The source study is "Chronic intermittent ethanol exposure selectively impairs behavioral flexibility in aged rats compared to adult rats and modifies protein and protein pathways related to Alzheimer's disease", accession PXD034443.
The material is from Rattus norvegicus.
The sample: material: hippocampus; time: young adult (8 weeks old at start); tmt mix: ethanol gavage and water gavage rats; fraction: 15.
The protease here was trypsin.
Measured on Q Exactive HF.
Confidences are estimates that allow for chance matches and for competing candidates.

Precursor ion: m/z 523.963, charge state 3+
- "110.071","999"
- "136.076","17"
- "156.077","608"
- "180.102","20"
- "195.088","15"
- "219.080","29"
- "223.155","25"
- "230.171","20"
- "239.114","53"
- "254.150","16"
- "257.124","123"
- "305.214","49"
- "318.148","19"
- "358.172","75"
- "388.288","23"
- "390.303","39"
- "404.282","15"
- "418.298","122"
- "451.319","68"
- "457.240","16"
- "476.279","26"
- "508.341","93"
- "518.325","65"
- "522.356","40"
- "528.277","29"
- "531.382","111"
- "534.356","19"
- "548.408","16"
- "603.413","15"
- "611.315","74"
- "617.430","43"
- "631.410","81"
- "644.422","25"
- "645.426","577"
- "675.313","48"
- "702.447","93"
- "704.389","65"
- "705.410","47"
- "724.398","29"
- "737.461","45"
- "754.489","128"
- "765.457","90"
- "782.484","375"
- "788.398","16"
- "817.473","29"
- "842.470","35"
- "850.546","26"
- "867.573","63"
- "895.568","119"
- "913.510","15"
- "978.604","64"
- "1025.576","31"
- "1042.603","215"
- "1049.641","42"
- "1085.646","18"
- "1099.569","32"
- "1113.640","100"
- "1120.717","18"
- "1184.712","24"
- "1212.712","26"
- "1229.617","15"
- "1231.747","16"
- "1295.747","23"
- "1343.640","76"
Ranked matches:
* (tmtpro)-ILNHIM(ox)AVTTH	99%
PTMs: a TMTpro tag on the N-terminus and oxidation on M6 | Theoretical neutral mass: 1568.8669 Da | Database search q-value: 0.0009 | Peptide ends: one end was not made by the enzyme | Order taken from the database: none
Marked peaks:
- y1, 156.077
- y2, 257.124
- y3, 358.172
- y4, 457.240
- y5, 528.277
- y6, 675.313
- y7, 788.398
- b1, 418.298
- b2, 531.382
- b3, 645.426
- b4, 782.484
- b5, 895.568
- b6, 1042.603
- b7, 1113.640
- b8, 1212.712
- y2-H2O, 239.114
- y6-CH4SO, 611.315
- y7-CH4SO, 724.398
- b4-NH3, 765.457
- b6-CH4SO, 978.604
- b6-NH3, 1025.576
- b7-CH4SO, 1049.641
- b9-H2O, 1295.747
- a1, 390.303
- a3, 617.430
- a4, 754.489
- a5, 867.573
- a7, 1085.646
- a8, 1184.712
- M(ox)A internal, 219.080
- M(ox)AV internal, 318.148
- imm H, 110.071
- whole tag, 305.214